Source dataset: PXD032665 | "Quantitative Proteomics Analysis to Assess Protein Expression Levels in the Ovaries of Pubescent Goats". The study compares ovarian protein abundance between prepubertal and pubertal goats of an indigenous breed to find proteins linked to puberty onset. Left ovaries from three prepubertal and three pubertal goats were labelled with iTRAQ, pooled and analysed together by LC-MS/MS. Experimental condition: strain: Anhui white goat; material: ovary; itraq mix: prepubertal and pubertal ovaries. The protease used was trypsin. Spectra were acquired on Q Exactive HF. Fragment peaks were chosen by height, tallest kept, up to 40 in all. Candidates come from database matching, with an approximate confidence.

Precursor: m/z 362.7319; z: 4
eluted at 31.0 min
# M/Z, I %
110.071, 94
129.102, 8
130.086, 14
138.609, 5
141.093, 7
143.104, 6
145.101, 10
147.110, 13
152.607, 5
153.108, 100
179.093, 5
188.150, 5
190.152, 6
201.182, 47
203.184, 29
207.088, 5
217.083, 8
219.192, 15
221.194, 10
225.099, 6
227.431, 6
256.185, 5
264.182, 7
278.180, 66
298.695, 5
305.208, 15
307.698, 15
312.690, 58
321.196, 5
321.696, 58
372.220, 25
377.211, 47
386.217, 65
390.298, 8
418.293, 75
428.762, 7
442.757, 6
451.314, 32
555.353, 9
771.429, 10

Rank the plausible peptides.
(itraq8)-IHSEILK(itraq8) (98%)

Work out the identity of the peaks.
{"immonium H": 110.07, "int SE": 217.08, "b2²⁺": 278.18, "cleaved tag": 305.21, "b3-H2O²⁺": 312.69, "b3²⁺": 321.70, "b4-H2O²⁺": 377.21, "b4²⁺": 386.22, "a1": 390.30, "b1": 418.29, "b5²⁺": 442.76, "y1": 451.31, "b2": 555.35, "b4": 771.43}